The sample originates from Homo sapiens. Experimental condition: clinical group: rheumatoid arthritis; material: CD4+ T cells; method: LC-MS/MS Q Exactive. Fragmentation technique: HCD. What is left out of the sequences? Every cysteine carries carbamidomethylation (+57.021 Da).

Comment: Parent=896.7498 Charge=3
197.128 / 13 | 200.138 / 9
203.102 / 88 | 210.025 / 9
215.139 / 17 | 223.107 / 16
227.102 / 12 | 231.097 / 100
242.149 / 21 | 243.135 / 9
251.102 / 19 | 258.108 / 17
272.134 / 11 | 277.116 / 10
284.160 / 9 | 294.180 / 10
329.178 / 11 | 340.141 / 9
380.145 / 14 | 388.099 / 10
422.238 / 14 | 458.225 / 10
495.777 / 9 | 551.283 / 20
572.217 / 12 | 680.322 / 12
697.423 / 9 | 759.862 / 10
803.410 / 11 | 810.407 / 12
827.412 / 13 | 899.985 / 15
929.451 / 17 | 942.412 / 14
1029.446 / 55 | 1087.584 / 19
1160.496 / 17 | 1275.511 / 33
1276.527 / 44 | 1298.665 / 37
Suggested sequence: TELNDEKVLQELDMSDFEEQFK isolated at M+1, probability 0.90
Modified residues: none
Formula: C116H179N27O44S
Cleavages seen: 11 of 21
Protein's organism: Homo sapiens
Neutral mass: 2687.228 Da (M+1 peak)
What each peak is: y2 294.180 | y3 422.238 | y4 551.283 | y5 680.322 | y7 942.412 | y8 1029.446 | y9 1160.496 | y10 1275.511 | b2 231.097 | b4 458.225 | b8 929.451 | a2 203.102 | internal-EL-CO 215.139 | internal-LQ 242.149 | internal-EL 243.135 | internal-QE 258.108 | internal-FE 277.116